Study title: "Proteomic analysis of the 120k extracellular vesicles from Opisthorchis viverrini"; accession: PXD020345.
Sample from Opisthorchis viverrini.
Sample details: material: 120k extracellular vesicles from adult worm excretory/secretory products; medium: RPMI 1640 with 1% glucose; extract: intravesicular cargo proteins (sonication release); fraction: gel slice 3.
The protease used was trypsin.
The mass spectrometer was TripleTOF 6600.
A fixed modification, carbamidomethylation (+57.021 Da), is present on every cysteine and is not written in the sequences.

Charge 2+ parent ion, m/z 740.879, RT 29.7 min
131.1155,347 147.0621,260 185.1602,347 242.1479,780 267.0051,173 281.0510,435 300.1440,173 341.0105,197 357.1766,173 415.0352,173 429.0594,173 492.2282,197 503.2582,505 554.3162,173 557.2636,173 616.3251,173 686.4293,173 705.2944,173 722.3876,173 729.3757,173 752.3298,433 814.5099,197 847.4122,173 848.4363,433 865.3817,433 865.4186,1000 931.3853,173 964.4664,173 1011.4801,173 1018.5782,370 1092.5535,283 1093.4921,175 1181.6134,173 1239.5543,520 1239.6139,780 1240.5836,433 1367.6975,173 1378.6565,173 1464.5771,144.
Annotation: b2 242.1479 | y5 492.2282 | b4 503.2582 | b5 616.3251 | y7 752.3298 | y8-H2O 847.4122 | y8 865.4186 | y10 1092.5535 | y11 1239.6139 | y12 1367.6975
Suggested sequence: IQFNILMENSGSK
Chance of being right: 99%
Other possibilities: none in contention
PTMs: none
Molecular formula: C64H105N17O21S
Calculated mass: 1479.7392 Da
Share of listed intensity explained: 39%
Bonds covered: 7 of 12
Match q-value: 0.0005
Taxon: Opisthorchis viverrini
Observed mass: 1479.743 Da
Order not shown by the fragments: M7-E8, N9-K13